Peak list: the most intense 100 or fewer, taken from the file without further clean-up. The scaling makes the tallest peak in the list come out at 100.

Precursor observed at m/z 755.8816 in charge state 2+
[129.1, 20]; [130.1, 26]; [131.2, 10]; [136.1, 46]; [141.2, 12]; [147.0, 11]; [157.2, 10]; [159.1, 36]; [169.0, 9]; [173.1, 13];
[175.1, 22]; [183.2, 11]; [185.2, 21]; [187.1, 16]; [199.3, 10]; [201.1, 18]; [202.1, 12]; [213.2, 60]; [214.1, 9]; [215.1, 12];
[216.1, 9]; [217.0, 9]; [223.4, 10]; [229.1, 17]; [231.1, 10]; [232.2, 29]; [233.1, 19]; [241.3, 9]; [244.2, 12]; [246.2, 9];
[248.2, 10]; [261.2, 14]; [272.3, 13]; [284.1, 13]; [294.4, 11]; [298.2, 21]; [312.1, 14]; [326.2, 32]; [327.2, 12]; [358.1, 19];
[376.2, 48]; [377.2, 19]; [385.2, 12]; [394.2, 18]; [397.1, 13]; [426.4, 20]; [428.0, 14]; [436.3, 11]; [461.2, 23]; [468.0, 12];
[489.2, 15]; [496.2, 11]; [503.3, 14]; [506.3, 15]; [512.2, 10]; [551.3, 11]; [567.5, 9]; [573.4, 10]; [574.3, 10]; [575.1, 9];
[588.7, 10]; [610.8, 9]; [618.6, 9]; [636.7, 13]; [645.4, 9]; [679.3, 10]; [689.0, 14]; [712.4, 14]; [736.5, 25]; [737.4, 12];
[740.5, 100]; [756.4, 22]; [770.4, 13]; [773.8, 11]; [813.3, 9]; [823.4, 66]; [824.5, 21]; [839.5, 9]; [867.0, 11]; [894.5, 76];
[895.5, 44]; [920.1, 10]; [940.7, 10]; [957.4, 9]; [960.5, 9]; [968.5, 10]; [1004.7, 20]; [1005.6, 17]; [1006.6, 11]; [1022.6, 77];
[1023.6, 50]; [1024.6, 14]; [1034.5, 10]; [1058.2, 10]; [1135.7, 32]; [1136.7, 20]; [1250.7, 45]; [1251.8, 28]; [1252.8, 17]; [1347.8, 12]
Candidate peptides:
- YPDIQASYLVEGR [0.99]
PTMs: none | Molecular formula: C68H103N17O22 | Theoretical neutral mass: 1509.7464 Da | Precursor mass error: +1.5 ppm | Intensity explained: 36% | Bonds covered: 10 of 12 | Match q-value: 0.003 | Taxon: Homo sapiens | Order not shown by the fragments: L9-E11
Assigned peaks: y9 at 1022.6, y8 at 894.5, y7 at 823.4, y9 M+1 at 1023.6, b3 at 376.2, y11 at 1250.7, y8 M+1 at 895.5, y10 at 1135.7, y2 at 232.2, y11 M+1 at 1251.8, y6 at 736.5, y1 at 175.1, y7 M+1 at 824.5, y10 M+1 at 1136.7, b3-H2O at 358.1, b4 at 489.2, b2 at 261.2, y6 M+1 at 737.4, y12 at 1347.8, y2-NH3 at 215.1, b9-NH3 at 1034.5, y5 at 573.4

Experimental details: The biological material was derived from Homo sapiens. Experimental condition: strain: U2OS; material: whole cell extract; treatment: paclitaxel (mitotic arrest); dose: 1 µg/ml; time: 18 h; extract: anti-GFP affinity purification, on-bead digest. Enzyme used for proteolysis: trypsin. MS used: Orbitrap Fusion. Fragments were measured at unit resolution, so match them within 0.5 m/z.